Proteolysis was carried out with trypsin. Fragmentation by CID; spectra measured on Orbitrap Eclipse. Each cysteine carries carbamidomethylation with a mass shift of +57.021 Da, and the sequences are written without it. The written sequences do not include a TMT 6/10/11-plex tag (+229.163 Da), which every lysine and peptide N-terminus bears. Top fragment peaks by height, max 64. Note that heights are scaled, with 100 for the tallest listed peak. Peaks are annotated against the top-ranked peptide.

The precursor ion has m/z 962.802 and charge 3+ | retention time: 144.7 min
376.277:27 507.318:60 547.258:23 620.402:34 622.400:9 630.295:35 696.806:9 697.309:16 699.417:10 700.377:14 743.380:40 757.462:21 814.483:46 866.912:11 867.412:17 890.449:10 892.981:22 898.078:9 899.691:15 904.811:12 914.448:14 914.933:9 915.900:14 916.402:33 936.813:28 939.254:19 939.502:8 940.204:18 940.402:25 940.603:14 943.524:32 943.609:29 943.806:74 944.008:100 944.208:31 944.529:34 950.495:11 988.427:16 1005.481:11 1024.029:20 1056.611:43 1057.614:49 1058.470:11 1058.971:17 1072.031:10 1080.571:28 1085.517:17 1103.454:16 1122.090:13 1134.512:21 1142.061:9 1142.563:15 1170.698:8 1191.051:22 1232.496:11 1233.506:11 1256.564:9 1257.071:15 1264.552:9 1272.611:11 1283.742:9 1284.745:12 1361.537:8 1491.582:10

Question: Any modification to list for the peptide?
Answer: Yes, it carries phosphorylation on T4.

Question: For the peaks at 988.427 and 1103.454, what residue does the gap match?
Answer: Peak-to-peak difference 115.027; matches aspartate (D), residue mass 115.027.

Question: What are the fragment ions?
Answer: y_1+ = 376.277, y_2+ = 507.318, b_3+ = 547.258, y_3+ = 620.402, b_4-H3PO4+ = 630.295, b_5-H3PO4+ = 743.380, y_4+ = 757.462, y_5+ = 814.483, b_6-H3PO4+ = 890.449, y_6+ = 943.524, b_6+ = 988.427, b_7-H3PO4+ = 1005.481, y_7+ = 1056.611, y_7+ isotope = 1057.614, b_7+ = 1103.454, b_8-H3PO4+ = 1134.512, b_8+ = 1232.496, b_8+ isotope = 1233.506, y_9+ = 1283.742, y_9+ isotope = 1284.745, b_9+ = 1361.537

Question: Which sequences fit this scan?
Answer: DSDT[Phospho]IFDEEELNIIEGHIMK, 98%

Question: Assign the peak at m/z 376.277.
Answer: The peak at m/z 376.277 belongs to y_1+, i.e. the last residue (K), charge 1+.

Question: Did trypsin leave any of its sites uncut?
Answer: Missed sites: 0.

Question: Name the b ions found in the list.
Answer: b3, b6, b7, b8 and b9.

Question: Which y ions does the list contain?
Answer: y1, y2, y3, y4, y5, y6, y7 and y9.